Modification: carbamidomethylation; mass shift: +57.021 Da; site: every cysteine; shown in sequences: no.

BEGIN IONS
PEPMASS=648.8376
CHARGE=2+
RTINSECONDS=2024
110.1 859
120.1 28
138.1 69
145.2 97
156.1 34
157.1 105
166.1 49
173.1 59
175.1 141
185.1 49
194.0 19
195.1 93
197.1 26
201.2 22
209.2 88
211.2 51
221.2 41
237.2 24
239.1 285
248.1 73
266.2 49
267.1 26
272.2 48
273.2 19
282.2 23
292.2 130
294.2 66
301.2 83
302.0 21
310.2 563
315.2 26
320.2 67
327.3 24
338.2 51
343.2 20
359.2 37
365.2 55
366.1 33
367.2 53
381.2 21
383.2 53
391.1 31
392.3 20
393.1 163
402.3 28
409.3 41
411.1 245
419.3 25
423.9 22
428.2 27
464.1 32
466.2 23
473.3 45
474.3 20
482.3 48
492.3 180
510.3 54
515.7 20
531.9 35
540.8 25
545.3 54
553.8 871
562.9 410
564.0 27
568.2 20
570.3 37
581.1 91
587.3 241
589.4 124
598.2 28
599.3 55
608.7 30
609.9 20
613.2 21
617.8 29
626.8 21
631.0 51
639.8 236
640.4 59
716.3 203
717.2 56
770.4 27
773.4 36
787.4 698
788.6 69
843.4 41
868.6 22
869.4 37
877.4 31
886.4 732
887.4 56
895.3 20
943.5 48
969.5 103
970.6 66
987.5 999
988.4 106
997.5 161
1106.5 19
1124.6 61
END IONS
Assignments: 175.1 [y1 +R], 402.3 [y3 +LN], 473.3 [y4 +A], 587.3 [y5 +N], 716.3 [y6 +E], 787.4 [y7 +A], 886.4 [y8 +V], 987.5 [y9 +T], 1124.6 [y10 +H], 562.9 [y10^2], 173.1 [b2 +TA], 310.2 [b3 +H], 411.1 [b4 +T], 510.3 [b5 +V], 581.1 [b6 +A], 895.3 [b9 +ENA], 157.1 [y1-18], 570.3 [y5-17], 770.4 [y7-17], 869.4 [y8-17], 969.5 [y9-18], 1106.5 [y10-18], 553.8 [y10-18^2], 589.4 [y11-18^2], 292.2 [b3-18], 393.1 [b4-18], 492.3 [b5-18], 877.4 [b9-18], 145.2 [a2], 282.2 [a3], 383.2 [a4], 482.3 [a5], 639.8 [parent-18^2], 110.1 [H immonium], 717.2 [y6 13C], 788.6 [y7 13C], 887.4 [y8 13C], 988.4 [y9 13C]
Best match: TAHTVAENALNR
Conf.: 0.99
Also possible: none found
Modified residues: none
Formula: C53H89N19O19
Calculated mass: 1295.6582 Da
Precursor error: +1.9 ppm
Bonds covered: 9 of 11

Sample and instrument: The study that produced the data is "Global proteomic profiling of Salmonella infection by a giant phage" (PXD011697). The biological source of the sample is Salmonella phage SPN3US. Recorded for this sample: material: cells; medium: M9CA medium with glucose. Digestion was done with trypsin. Tandem mass spectra were obtained on Orbitrap Fusion Lumos. MS2 resolution: low (0.5 m/z tolerance).